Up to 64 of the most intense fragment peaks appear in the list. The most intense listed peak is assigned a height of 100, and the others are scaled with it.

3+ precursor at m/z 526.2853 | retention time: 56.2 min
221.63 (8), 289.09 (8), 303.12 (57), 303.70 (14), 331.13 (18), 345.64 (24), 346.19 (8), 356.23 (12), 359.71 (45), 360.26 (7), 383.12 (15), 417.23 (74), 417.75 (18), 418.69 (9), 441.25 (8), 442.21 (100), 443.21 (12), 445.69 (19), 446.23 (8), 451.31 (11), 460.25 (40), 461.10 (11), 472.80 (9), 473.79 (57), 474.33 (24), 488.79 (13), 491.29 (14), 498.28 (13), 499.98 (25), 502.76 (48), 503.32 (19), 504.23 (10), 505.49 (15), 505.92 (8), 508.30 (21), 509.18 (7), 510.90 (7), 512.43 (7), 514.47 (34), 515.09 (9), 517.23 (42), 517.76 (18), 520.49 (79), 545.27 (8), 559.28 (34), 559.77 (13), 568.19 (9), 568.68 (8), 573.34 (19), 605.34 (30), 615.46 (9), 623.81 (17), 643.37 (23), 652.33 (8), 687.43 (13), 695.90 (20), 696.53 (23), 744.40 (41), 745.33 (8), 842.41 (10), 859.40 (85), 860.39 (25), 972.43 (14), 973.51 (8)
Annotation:
  331.13 y3 +GVR
  460.25 y4 +E
  573.34 y5 +I
  687.43 y6 +N
  744.40 y7 +G
  859.40 y8 +D
  972.43 y9 +L
  568.19 y10++ +Y
  442.21 b1 +[TMTpro]-H
  605.34 b2 +Y
  303.12 b2++
  359.71 b3++ +L
  417.23 b4++ +D
  445.69 b5++ +G
  502.76 b6++ +N
  559.28 b7++ +I
  623.81 b8++ +E
  652.33 b9++ +G
  842.41 y8-NH3
  643.37 b9-H2O++
  520.49 precursor-H2O+++
  461.10 y4 isotope
  745.33 y7 isotope
  860.39 y8 isotope
  973.51 y9 isotope
Proposed peptides:
1) [TMTpro]-HYLDGNIEGVR - 99%
Calculated monoisotopic mass: 1575.8330 Da
Error: +0.7 ppm
Share of listed intensity explained: 58%
Backbone bonds with an ion: 9 of 10
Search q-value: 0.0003
Precursor neutral mass: 1575.834 Da
Residues the ladder does not order: V10-R11

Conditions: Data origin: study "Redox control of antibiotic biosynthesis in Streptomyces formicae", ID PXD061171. Sampled organism(s): Streptomyces formicae. Biomass from SFM agar (5 days, cellophane) lysed in SDS, chloroform/methanol precipitation, trypsin digestion in SDC, TMT16plex labelling, pooled, high-pH reversed-phase fractionation, LC-MS/MS on Orbitrap Eclipse. Digestion enzyme: trypsin. Instrument: Orbitrap Eclipse (fragmentation by CID). Fragment m/z values are accurate only to about 0.5.